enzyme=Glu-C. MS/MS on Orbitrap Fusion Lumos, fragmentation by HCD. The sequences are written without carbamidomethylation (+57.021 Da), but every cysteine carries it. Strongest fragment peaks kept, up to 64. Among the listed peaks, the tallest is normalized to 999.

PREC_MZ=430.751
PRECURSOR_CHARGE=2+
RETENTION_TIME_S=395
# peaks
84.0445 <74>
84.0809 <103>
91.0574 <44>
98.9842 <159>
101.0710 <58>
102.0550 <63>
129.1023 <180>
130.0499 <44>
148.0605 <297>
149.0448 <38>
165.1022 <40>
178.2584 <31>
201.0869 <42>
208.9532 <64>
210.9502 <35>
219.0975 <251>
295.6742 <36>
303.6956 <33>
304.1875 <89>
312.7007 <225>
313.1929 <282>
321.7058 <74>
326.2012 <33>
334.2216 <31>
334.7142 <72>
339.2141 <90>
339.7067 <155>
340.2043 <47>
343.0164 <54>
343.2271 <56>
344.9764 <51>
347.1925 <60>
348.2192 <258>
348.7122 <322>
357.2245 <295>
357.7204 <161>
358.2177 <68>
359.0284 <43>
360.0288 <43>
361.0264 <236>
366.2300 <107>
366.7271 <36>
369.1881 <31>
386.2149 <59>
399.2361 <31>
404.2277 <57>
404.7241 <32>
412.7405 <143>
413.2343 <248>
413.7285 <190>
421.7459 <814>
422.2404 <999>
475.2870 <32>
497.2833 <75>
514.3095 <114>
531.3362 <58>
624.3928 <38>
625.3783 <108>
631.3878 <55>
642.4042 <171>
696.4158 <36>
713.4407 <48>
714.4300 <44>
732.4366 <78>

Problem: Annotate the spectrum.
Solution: 148.06 (y1); 219.10 (y2); 347.19 (y3); 475.29 (y4); 631.39 (y5); 732.44 (y6); 386.21 (b3); 514.31 (b4); 642.40 (b5); 321.71 (b5^2); 713.44 (b6); 357.22 (b6^2); 130.05 (y1-H2O); 201.09 (y2-H2O); 714.43 (y6-H2O); 357.72 (y6-H2O^2); 369.19 (b3-NH3); 497.28 (b4-NH3); 624.39 (b5-H2O); 625.38 (b5-NH3); 312.70 (b5-H2O^2); 313.19 (b5-NH3^2); 696.42 (b6-NH3); 348.22 (b6-H2O^2); 348.71 (b6-NH3^2); 101.07 (a1); 358.22 (a3); 421.75 (p-H2O^2); 422.24 (p-NH3^2); 84.04 (imm(E-H2O)); 84.08 (imm(K-NH3)); 102.06 (imm(E))

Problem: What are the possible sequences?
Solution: QTRKKAE (confidence 99%)

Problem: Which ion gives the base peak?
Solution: Ion p-NH3^2 is the peak at m/z 422.2404: the whole peptide after loss of ammonia.

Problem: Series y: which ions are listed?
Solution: y1, y2, y3, y4, y5 and y6.

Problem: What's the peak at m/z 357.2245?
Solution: The peak at m/z 357.2245 comes from b6^2, that is, the first 6 residues (QTRKKA), charge 2+.